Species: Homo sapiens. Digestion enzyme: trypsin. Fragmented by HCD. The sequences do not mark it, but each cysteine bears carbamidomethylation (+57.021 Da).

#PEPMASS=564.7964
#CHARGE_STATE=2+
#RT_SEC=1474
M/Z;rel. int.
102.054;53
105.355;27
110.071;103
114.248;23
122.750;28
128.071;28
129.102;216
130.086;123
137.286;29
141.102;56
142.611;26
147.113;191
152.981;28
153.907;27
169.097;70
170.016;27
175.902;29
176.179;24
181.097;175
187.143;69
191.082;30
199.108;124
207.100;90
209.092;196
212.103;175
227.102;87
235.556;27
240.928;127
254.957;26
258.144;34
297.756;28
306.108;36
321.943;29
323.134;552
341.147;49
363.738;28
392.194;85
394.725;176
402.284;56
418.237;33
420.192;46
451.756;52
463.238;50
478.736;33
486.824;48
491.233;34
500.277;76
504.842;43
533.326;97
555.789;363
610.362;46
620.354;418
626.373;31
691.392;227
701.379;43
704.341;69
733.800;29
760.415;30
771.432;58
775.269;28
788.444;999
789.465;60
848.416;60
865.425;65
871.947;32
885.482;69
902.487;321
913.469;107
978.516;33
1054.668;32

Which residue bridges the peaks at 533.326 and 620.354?
The spacing comes out at 87.028. That corresponds to serine (S), residue mass 87.032.

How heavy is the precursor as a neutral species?
(m/z − 1.00728) × 2 = 1127.578 Da.

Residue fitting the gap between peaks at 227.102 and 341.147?
The gap comes to 114.045. The residue that fits is asparagine (N), residue mass 114.043.

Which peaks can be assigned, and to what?
147.113 -> y1 +K, 402.284 -> y3 +RV, 533.326 -> y4 +M, 620.354 -> y5 +S, 691.392 -> y6 +A, 788.444 -> y7 +P, 394.725 -> y7++, 902.487 -> y8 +N, 500.277 -> y9++ +P, 227.102 -> b2 +EP, 341.147 -> b3 +N, 129.102 -> y1-H2O, 130.086 -> y1-NH3, 209.092 -> b2-H2O, 323.134 -> b3-H2O, 420.192 -> b4-H2O, 102.054 -> a1, 199.108 -> a2, 555.789 -> p-H2O++, 141.102 -> internal-PA-CO, 169.097 -> internal-PA, 212.103 -> internal-PN

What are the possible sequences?
EPNPASMRVK (secure, 99%)